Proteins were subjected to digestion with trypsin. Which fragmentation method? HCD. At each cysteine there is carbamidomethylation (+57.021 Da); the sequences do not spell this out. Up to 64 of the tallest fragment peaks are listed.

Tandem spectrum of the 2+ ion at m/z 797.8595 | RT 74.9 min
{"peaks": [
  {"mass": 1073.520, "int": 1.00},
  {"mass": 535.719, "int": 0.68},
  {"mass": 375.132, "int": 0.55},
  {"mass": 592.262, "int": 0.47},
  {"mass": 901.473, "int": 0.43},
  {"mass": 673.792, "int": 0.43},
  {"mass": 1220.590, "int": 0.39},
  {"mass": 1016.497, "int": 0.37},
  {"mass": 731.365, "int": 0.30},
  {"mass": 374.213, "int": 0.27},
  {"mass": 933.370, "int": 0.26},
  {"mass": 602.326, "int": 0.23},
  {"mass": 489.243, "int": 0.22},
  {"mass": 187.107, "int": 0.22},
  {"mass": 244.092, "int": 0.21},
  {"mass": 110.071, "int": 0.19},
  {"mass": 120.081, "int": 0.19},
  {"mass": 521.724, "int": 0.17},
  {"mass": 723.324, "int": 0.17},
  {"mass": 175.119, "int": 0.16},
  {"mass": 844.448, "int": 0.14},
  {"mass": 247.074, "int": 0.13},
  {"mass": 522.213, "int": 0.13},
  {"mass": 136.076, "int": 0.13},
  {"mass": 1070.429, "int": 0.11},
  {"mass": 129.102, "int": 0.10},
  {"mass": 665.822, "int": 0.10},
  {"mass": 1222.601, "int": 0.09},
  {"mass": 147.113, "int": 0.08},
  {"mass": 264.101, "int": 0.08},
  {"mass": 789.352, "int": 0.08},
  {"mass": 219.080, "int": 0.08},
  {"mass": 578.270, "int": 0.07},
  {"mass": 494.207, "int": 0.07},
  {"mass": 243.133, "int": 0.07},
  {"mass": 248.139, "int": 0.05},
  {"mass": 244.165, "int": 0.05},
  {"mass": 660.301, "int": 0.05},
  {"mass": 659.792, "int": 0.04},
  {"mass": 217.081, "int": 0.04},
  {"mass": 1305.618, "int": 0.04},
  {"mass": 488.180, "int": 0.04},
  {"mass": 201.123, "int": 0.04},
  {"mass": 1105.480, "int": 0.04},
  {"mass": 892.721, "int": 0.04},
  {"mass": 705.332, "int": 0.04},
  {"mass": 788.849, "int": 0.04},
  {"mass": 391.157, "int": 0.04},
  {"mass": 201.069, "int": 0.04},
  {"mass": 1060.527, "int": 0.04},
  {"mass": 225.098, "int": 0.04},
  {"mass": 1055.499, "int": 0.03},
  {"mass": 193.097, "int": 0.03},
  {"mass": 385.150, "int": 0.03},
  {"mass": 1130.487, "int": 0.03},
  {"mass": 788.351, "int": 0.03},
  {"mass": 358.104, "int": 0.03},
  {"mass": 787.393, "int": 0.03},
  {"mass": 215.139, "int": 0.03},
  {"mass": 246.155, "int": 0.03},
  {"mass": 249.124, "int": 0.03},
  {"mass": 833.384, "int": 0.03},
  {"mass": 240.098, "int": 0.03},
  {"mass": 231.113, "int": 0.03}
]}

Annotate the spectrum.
{"120.081": "immonium F", "175.119": "y1", "215.139": "internal LE-CO", "219.080": "a2", "243.133": "internal LE", "244.092": "internal DQ", "246.155": "y2", "247.074": "b2", "358.104": "b3-NH3", "374.213": "y3", "375.132": "b3", "391.157": "internal DQF", "489.243": "y4", "602.326": "y5", "665.822": "y12-H2O²⁺", "731.365": "y6", "788.849": "precursor-H2O²⁺", "789.352": "precursor-NH3²⁺", "844.448": "y7", "901.473": "y8", "1016.497": "y9", "1055.499": "y10-H2O", "1073.520": "y10", "1220.590": "y11"}

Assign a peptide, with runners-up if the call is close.
  MDQFGN(+0.98)GLEIDQAR: near certain

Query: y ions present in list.
y1, y2, y3, y4, y5, y6, y7, y8, y9, y10 and y11.

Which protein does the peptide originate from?
Exonuclease 1 (EXO1, Q9UQ84), residues 186 to 199.

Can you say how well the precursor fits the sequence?
Computed m/z 797.8619, giving -3.1 ppm error.